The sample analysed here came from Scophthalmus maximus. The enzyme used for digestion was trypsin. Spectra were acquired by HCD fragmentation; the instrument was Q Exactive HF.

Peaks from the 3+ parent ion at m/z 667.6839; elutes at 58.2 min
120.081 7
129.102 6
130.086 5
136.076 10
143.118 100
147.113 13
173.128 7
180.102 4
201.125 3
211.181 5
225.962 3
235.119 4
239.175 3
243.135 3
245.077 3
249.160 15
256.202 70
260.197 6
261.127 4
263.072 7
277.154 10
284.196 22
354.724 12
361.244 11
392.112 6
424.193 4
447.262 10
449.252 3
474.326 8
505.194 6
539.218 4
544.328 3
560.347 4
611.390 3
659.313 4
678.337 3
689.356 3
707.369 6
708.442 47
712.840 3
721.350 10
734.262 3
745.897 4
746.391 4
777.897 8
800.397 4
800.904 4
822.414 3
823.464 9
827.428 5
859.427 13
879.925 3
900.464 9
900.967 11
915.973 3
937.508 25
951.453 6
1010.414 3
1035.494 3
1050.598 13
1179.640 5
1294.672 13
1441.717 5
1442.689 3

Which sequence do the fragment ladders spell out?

Precursor at m/z 667.6839 and 3+, hence neutral mass 2000.030 Da.

y ions, from the C-terminus, starting at water plus a proton (19.018):
y1 147.113: +128.095 = K
y2 260.197: +113.084 = L/I
y3 361.244: +101.047 = T
y4 474.326: +113.082 = L/I
y5 611.390: +137.064 = H
y6 708.442: +97.052 = P
y7 823.464: +115.022 = D
y8 937.508: +114.044 = N
y9 1050.598: +113.090 = L/I
y10 1179.640: +129.042 = E
y11 1294.672: +115.032 = D
y12 1441.717: +147.045 = M(+15.99)
Whole peptide (MH+) minus the last y ion: 559.32 = a stretch that the mass alone does not identify

b series (read from the N-terminus; start 1.007, a proton):
b 284.196: +283.189 = a stretch that the mass alone does not identify
b 447.262: +163.066 = Y
b 560.347: +113.085 = L/I
b 822.414: +262.067 = a gap, perhaps D + M(+15.99), or M + M
b 951.453: +129.039 = E

Reading, N- to C-terminus: [283.189]YLM[Oxidation]DELNDPHLTLK (unresolved stretches are given as masses). L is written for L/I.

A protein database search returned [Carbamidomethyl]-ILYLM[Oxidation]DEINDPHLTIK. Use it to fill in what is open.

Gap 283.189 -> [Carbamidomethyl]-IL (283.190)
The whole peptide comes to 2000.029 Da, against 2000.030 measured.

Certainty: very likely, 85%
Matched peaks:
129.102 → y(1)-H2O
130.086 → y(1)-NH3
136.076 → imm(Y)
143.118 → a(1)
147.113 → y(1)
235.119 → PH internal
243.135 → EI internal
245.077 → DE internal
249.160 → LY-CO internal
256.202 → a(2)
260.197 → y(2)
261.127 → LM[Oxidation] internal
263.072 → M[Oxidation]D internal
277.154 → LY internal
284.196 → b(2)
354.724 → y(6)(2+)
361.244 → y(3)
392.112 → M[Oxidation]DE internal
424.193 → YLM[Oxidation] internal
447.262 → b(3)
449.252 → PHLT internal
474.326 → y(4)
505.194 → LM[Oxidation]DE internal
539.218 → YLM[Oxidation]D internal
560.347 → b(4)
611.390 → y(5)
689.356 → y(12)-CH4SO(2+)
708.442 → y(6)
712.840 → y(12)-NH3(2+)
721.350 → y(12)(2+)
745.897 → y(13)-CH4SO(2+)
777.897 → y(13)(2+)
822.414 → b(6)
823.464 → y(7)
827.428 → y(14)-CH4SO(2+)
859.427 → y(14)(2+)
915.973 → y(15)(2+)
937.508 → y(8)
951.453 → b(7)
1050.598 → y(9)
1179.640 → y(10)
1294.672 → y(11)
1441.717 → y(12)